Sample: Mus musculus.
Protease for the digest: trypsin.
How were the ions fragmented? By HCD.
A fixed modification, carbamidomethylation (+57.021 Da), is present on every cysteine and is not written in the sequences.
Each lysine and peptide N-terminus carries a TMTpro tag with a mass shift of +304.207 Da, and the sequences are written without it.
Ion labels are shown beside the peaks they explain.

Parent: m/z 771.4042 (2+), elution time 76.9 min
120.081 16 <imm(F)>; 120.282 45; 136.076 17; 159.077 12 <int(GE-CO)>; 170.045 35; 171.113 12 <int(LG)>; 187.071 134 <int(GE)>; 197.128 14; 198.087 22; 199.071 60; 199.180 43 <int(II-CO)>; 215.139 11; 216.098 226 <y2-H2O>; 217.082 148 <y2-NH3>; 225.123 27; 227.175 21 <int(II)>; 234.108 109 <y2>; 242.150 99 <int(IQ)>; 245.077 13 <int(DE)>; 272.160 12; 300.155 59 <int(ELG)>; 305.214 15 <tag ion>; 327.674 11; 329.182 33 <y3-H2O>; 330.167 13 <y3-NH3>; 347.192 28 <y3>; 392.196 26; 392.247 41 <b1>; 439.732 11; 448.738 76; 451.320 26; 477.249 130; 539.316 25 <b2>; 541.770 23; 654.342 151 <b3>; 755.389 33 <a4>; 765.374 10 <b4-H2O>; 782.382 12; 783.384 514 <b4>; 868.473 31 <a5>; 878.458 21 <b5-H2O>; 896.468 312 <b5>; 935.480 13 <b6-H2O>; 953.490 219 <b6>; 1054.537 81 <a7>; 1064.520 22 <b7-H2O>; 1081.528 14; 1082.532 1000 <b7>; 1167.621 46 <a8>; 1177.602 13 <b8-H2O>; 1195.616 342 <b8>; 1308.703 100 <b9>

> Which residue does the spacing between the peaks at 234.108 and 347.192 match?
The residue matching the gap of 113.084 is leucine or isoleucine (L/I), residue mass 113.084.

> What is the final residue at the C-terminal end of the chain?
Serine, written S.

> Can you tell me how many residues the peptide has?
A total of 11 residues.

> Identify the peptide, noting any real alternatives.
SFDELGEIIQS (secure)

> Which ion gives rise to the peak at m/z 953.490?
It is b6 at m/z 953.490: the first 6 residues (SFDELG), charge 1+.